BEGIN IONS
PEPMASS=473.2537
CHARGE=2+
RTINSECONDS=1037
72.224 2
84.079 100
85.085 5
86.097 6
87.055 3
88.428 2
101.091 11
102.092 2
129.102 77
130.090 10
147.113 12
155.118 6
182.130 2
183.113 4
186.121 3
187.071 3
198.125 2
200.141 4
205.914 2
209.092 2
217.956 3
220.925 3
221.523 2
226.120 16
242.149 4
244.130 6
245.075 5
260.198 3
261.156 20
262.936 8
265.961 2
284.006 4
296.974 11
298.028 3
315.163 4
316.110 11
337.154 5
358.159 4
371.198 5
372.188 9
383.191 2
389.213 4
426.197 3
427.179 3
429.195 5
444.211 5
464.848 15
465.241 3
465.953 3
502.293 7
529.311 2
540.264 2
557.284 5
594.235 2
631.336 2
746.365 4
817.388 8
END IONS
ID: KADELQNK
Confidence: 0.99
Also possible: none
Mods: none | Chemical formula: C39H68N12O15 | Share of listed intensity explained: 65% | Protein match: Pneumococcal surface protein A (pspA, A0A0H2UMZ8) | Measured neutral mass: 944.493 Da
Peak assignments: 84.079 (Imm-K-NH3) | 86.097 (Imm-L/I) | 87.055 (Imm-N) | 129.102 (y1-H2O+) | 147.113 (y1+) | 182.130 (b2-H2O+) | 183.113 (b2-NH3+) | 200.141 (b2+) | 244.130 (y2-NH3+) | 261.156 (y2+) | 315.163 (b3+) | 316.110 (ADE internal) | 358.159 (DEL internal) | 372.188 (y3-NH3+) | 389.213 (y3+) | 426.197 (b4-H2O+) | 427.179 (b4-NH3+) | 429.195 (ADEL internal) | 444.211 (b4+) | 502.293 (y4+) | 540.264 (b5-NH3+) | 557.284 (b5+) | 631.336 (y5+) | 746.365 (y6+)

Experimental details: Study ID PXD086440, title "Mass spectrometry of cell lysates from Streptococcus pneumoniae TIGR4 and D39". Species in the dataset: Streptococcus pneumoniae TIGR4 and Streptococcus pneumoniae D39. Proteolysis was carried out with trypsin. Note that the instrument was Q Exactive HF.